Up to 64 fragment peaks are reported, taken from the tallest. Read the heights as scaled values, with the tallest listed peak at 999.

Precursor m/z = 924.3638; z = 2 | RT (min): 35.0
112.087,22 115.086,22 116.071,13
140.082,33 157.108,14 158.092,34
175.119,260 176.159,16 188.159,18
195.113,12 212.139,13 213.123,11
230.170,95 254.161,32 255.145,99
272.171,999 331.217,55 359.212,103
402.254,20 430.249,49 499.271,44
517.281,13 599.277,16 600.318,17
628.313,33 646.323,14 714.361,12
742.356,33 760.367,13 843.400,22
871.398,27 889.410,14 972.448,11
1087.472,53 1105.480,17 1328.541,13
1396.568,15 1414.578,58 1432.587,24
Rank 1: [TMT6plex]-EASENET[Phospho]DM[Oxidation]EDPR
Estimated confidence: firm, 99%
Mods: a TMT 6/10/11-plex tag on the N-terminus, phosphorylation on T7 and oxidation on M9; Calculated monoisotopic mass: 1846.7131 Da; Share of listed intensity explained: 87%; Source protein: Nesprin-2 (SYNE2, Q8WXH0); Taxon: Homo sapiens; Neutral mass: 1846.713 Da; Residues the ladder does not order: T7-D11
Fragment matches: y1 (175.119) | y2 (272.171) | b1 (359.212) | b2 (430.249) | b3 (517.281) | b4 (646.323) | b5 (760.367) | b6 (889.410) | y1-H2O (157.108) | y1-NH3 (158.092) | y2-H2O (254.161) | y2-NH3 (255.145) | y5-CH4SO (599.277) | b3-H2O (499.271) | b4-H2O (628.313) | b5-H2O (742.356) | b6-H2O (871.398) | b7-H3PO4 (972.448) | b8-H3PO4 (1087.472) | a1 (331.217) | a2 (402.254) | immonium R-NH3 (112.087) | intact tag (230.170)

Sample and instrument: The sample comes from Homo sapiens. Four biliary tract cancer cell lines were treated with the LAT1-specific inhibitor JPH203 to examine changes in protein expression and phosphorylation signalling. Treated and control samples of each cell line were labelled with tandem mass tags and analysed as whole proteome and as IMAC-enriched phosphoproteome, each labelled set split into several fractions. The sample: strain: KKU-100; material: biliary tract cancer cells; extract: IMAC phosphopeptide enrichment. The proteins had been digested by trypsin. The peptides were measured on Q Exactive.